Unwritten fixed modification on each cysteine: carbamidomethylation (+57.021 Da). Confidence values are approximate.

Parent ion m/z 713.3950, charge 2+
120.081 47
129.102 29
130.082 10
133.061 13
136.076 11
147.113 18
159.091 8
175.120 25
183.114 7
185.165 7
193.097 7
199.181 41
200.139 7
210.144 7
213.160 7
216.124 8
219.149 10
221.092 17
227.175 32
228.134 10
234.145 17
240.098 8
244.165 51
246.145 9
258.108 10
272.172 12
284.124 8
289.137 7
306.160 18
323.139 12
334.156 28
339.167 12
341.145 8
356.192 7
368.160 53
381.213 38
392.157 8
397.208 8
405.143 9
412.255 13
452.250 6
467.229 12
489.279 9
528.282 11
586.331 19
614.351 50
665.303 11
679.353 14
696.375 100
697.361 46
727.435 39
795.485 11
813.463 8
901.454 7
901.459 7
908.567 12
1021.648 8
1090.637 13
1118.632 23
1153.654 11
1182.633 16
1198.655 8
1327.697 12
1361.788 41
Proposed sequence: [Acetyl]-ASGM[Oxidation]LLNRLPAPK
Match probability: 90%
PTMs: acetylation on the N-terminus and oxidation on M4; Formula: C62H108N18O18S; Calculated monoisotopic mass: 1424.7810 Da; Intensity explained: 19%; Bond coverage: 8 of 12; Precursor neutral mass: 1424.775 Da; Residues the ladder does not order: A1-G3, N7-R8, P10-A11
Fragment annotation:
129.10  y1-H2O
147.11  y1
240.10  b3-H2O
244.17  y2
258.11  b3
341.15  b4-CH4SO
405.14  b4
412.26  y4
795.49  y7
901.45  b8
908.57  y8
1021.65  y9
1118.63  b11-CH4SO
1182.63  b11

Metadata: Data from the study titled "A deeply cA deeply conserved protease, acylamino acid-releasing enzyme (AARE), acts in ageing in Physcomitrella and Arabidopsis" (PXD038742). The sample: organism: Physcomitrella patens. The digestion used trypsin. The instrument used was Q Exactive.